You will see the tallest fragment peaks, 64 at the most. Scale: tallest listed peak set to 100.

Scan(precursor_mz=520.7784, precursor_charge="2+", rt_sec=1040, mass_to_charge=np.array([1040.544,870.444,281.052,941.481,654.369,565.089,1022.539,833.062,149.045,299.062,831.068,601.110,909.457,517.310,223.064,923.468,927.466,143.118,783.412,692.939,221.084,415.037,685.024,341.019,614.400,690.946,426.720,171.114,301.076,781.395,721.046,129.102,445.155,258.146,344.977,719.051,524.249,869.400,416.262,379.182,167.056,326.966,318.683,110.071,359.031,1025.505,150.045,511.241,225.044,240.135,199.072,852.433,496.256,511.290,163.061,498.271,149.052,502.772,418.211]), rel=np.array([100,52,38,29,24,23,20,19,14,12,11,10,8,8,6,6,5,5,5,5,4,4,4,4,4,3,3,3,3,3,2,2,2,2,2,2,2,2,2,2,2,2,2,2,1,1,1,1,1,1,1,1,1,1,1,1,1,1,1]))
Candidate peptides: {"VASEHTRQL": "99%"}
Modified residues: none
Theoretical neutral mass: 1039.5411 Da
Precursor mass error: +1.1 ppm
Explained intensity: 54%
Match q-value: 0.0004
Protein: Pleckstrin homology domain-containing family G member 6 (PLEKHG6, Q3KR16)
Position in protein: 402-410
Taxon: Homo sapiens
Precursor neutral mass: 1039.542 Da
Marked peaks: 416.26 -> y3, 517.31 -> y4, 654.37 -> y5, 783.41 -> y6, 870.44 -> y7, 941.48 -> y8, 171.11 -> b2, 258.15 -> b3, 524.25 -> b5, 781.40 -> b7, 909.46 -> b8, 318.68 -> y5-H2O²⁺, 852.43 -> y7-H2O, 426.72 -> y7-H2O²⁺, 923.47 -> y8-H2O, 240.14 -> b3-H2O, 143.12 -> a2, 496.26 -> a5, 1040.54 -> precursor, 110.07 -> H immonium

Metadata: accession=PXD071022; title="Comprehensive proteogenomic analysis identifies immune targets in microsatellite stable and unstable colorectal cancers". Source species: Homo sapiens. Sample conditions: material: primary tumor tissue (colon); clinical group: colorectal signet ring cell carcinoma; extract: HLA class I peptides (W6/32 immunoprecipitation). Prep note: protease digestion skipped. Measurements were performed with Orbitrap Ascend as the instrument.